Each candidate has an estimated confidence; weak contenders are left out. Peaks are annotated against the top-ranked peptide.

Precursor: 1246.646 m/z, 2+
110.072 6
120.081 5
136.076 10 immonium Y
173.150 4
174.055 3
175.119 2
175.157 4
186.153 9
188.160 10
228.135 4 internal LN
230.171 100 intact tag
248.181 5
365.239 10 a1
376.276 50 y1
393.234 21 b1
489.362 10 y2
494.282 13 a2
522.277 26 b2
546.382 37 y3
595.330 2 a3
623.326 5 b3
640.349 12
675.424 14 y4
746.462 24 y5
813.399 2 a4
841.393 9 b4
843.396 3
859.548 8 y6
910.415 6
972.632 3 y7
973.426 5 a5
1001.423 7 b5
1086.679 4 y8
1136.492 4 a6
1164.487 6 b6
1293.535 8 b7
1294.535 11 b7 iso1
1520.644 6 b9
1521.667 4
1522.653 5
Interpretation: [TMT6plex]-YETW[Dioxidation]C[Carbamidomethyl]YELNLIAEGLK[TMT6plex], probability 90%
PTMs: a TMT 6/10/11-plex tag on the N-terminus, dioxidation on W4, carbamidomethylation on C5 and a TMT 6/10/11-plex tag on K16; Calculated monoisotopic mass: 2491.2711 Da; Cleavages seen: 15 of 15; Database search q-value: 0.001; Source protein: AMP deaminase 1 (Ampd1, Q3V1D3); Location: 727-742; Organism: Mus musculus; Neutral mass: 2491.277 Da; Residues the ladder does not order: none

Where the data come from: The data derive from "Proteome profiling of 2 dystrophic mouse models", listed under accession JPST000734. Organism(s): Mus musculus. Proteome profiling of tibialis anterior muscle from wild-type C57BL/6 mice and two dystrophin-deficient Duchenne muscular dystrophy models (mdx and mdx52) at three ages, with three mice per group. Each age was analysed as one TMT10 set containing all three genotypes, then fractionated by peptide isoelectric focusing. Conditions of this sample: strain: C57BL/6 background; material: tibialis anterior muscle; health: mixed: healthy and Duchenne muscular dystrophy models; multiplexed genotypes: wild type, mdx, mdx52 (3 mice each); fraction: IEF fraction 36. Proteins were cut into peptides with trypsin. Recorded with HCD fragmentation (instrument: Q Exactive).